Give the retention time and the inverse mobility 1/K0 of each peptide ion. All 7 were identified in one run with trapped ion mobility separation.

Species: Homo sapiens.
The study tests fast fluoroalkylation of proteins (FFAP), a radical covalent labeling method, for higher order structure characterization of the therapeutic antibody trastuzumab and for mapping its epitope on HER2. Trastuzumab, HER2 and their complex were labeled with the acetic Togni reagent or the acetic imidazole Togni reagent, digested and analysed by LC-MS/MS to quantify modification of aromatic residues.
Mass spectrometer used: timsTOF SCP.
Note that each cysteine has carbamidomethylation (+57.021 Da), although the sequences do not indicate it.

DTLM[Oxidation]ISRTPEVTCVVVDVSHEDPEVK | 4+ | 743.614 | 36.6 min | 0.977
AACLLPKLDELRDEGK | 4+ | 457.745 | 32.2 min | 0.794
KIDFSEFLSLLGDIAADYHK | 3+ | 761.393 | 52.6 min | 1.030
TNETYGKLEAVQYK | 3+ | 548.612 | 24.8 min | 0.819
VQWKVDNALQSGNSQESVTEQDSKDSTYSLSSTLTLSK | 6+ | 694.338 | 35.6 min | 0.972
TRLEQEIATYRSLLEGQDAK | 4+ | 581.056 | 38.8 min | 0.825
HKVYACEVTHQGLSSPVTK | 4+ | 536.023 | 22.5 min | 0.720